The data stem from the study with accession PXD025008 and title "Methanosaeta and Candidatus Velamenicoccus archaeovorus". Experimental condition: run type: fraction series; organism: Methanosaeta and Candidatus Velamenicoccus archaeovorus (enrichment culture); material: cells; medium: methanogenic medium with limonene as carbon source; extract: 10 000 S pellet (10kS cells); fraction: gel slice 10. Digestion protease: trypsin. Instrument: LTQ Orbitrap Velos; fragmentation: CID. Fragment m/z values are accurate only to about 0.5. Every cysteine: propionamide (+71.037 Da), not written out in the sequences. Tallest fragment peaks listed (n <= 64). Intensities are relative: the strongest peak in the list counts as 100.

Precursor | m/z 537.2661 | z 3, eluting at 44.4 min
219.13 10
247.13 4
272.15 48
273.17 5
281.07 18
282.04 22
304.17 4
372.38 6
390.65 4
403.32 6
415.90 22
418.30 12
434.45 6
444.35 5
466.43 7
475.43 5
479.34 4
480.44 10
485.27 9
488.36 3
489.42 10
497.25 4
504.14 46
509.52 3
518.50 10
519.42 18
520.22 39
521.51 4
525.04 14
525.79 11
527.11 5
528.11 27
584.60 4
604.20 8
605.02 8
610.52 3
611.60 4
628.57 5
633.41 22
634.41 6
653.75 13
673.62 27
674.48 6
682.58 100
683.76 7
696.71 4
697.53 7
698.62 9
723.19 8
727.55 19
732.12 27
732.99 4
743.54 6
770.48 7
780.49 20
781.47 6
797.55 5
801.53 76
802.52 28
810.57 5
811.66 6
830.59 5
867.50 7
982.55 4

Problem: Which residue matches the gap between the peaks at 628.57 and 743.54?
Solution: For a gap of 114.97, the match is aspartate (D), with residue mass 115.03.

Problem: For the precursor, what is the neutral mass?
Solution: 1608.776 Da, i.e. (m/z − 1.00728) × 3.

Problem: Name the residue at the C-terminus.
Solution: Lysine, symbol K.

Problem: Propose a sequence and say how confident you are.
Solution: FVRPQDSFDELEK [99%]

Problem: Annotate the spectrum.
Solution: 518.50 -> y4, 633.41 -> y5, 780.49 -> y6, 867.50 -> y7, 434.45 -> y7^2, 982.55 -> y8, 682.58 -> y11^2, 732.12 -> y12^2, 247.13 -> b2, 403.32 -> b3, 628.57 -> b5, 743.54 -> b6, 830.59 -> b7, 415.90 -> b7^2, 489.42 -> b8^2, 673.62 -> y11-H2O^2, 610.52 -> b5-H2O, 480.44 -> b8-H2O^2, 219.13 -> a2, 634.41 -> y5 isotope, 781.47 -> y6 isotope

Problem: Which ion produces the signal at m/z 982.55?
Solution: That peak, m/z 982.55, is y8: the last 8 residues (DSFDELEK), charge 1+.